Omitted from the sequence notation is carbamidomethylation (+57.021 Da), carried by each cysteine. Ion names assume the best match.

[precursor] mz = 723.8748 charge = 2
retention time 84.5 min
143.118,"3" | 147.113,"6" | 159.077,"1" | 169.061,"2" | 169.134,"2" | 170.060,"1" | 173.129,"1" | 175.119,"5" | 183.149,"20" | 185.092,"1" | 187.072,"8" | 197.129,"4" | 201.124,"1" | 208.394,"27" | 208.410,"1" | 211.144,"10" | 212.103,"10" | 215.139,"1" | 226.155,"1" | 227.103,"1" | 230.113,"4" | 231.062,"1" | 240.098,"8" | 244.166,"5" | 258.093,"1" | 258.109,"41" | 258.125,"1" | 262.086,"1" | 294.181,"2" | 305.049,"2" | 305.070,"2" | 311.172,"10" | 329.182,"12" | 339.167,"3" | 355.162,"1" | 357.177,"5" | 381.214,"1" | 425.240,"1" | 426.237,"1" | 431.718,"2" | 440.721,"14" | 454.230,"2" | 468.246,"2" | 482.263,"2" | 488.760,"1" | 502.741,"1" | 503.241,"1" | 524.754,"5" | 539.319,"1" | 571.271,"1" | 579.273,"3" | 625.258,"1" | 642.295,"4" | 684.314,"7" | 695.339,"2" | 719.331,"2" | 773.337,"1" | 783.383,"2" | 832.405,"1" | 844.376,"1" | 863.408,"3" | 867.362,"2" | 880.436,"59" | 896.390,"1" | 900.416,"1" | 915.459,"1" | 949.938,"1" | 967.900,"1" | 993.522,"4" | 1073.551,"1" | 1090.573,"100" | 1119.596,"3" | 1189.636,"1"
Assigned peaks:
175.119  y_1
684.314  y_5
783.383  y_6
880.436  y_7
440.721  y_7^2
993.522  y_8
1090.573  y_9
1189.636  y_10
187.072  b_2
258.109  b_3
357.177  b_4
454.230  b_5
863.408  y_7-NH3
431.718  y_7-H2O^2
1073.551  y_9-NH3
169.061  b_2-H2O
240.098  b_3-H2O
339.167  b_4-H2O
159.077  a_2
230.113  a_3
329.182  a_4
426.237  a_5
169.134  VP-CO internal
173.129  VT-CO internal
183.149  PI-CO internal
197.129  VP internal
201.124  VT internal
211.144  PI internal
262.086  TC internal
Best hit: EGAVPIPVTCFTR (confidence 99%)
Modifications: only the fixed ones; Calculated monoisotopic mass: 1445.7337 Da; Error: +0.9 ppm; Protein match: Cochlin (Coch, Q62507); Location: 27-39; Organism: Mus musculus; Precursor neutral mass: 1445.735 Da

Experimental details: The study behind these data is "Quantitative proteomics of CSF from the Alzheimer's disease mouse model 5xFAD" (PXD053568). Sample: Mus musculus. Digestion: trypsin. The spectra come from Q Exactive HF, and fragmentation was by HCD.